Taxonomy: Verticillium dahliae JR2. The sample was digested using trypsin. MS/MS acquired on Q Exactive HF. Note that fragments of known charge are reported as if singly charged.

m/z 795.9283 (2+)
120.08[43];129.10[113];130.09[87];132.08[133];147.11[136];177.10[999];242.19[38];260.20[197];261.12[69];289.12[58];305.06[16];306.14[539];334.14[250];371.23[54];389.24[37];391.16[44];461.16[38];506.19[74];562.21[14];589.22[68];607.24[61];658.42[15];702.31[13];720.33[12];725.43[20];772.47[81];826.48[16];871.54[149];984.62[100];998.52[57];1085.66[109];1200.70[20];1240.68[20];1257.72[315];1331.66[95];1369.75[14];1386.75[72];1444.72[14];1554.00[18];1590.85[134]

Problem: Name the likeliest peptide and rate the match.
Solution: [Carbamidomethyl]-FEGDTLVNRIELK (confidence 0.85)

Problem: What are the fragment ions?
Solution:
120.08  immonium F
129.10  y1-H2O
130.09  y1-NH3
147.11  y1
177.10  a1
242.19  y2-H2O
260.20  y2
306.14  a2
334.14  b2
371.23  y3-H2O
389.24  y3
391.16  b3
506.19  b4
589.22  b5-H2O
607.24  b5
658.42  y5
702.31  b6-H2O
720.33  b6
772.47  y6
871.54  y7
984.62  y8
1085.66  y9
1200.70  y10
1240.68  y11-NH3
1257.72  y11
1331.66  b11
1369.75  y12-NH3
1386.75  y12
1590.85  parent

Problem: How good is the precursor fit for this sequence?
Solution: Theoretical m/z 795.9279; mass error +0.5 ppm.

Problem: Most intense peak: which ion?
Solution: The ion at m/z 177.10 is a1, corresponding to the first residue (F), charge 1+, minus CO.

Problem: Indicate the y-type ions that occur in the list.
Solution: y1, y2, y3, y5, y6, y7, y8, y9, y10, y11 and y12.